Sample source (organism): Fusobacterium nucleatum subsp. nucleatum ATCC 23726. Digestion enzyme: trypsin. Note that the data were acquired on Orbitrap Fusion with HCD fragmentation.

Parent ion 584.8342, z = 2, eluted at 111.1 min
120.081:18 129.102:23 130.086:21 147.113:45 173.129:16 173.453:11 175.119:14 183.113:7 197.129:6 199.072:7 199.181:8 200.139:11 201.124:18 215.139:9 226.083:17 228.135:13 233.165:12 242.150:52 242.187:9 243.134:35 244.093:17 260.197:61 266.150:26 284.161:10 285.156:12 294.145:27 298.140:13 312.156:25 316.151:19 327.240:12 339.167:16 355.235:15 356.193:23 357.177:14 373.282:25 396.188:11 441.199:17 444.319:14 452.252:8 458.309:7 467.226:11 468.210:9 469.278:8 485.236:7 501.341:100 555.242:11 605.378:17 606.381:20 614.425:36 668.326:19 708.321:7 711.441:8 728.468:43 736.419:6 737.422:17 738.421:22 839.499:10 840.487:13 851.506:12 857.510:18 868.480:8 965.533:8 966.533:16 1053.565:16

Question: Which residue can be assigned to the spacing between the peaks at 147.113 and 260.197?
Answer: For a gap of 113.084, the match is leucine or isoleucine (L/I), with residue mass 113.084.

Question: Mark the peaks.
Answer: 147.113 = y(1), 260.197 = y(2), 373.282 = y(3), 444.319 = y(4), 501.341 = y(5), 614.425 = y(6), 728.468 = y(7), 857.510 = y(8), 199.072 = b(2), 312.156 = b(3), 441.199 = b(4), 555.242 = b(5), 668.326 = b(6), 129.102 = y(1)-H2O, 130.086 = y(1)-NH3, 242.187 = y(2)-H2O, 711.441 = y(7)-NH3, 839.499 = y(8)-H2O, 840.487 = y(8)-NH3, 294.145 = b(3)-H2O, 708.321 = b(7)-NH3, 284.161 = a(3), 173.129 = int(SL-CO), 183.113 = int(SL-H2O), 200.139 = int(NI-CO), 201.124 = int(SL), 215.139 = int(LE-CO), 226.083 = int(EN-H2O), 228.135 = int(NI), 242.150 = int(IGA), 243.134 = int(LE), 244.093 = int(EN), 285.156 = int(NIG), 339.167 = int(LEN-H2O), 355.235 = int(IGAI), 356.193 = int(NIGA), 357.177 = int(LEN)

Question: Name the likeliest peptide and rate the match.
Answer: (pyro)-QSLENIGAILK
Confidence: firm

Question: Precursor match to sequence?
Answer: The computed m/z is 584.8322; the error is therefore +3.3 ppm.

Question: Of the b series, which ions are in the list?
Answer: b2, b3, b4, b5 and b6.

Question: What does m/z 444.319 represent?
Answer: Identity of m/z 444.319: y(4) - the last 4 residues (AILK), charge 1+.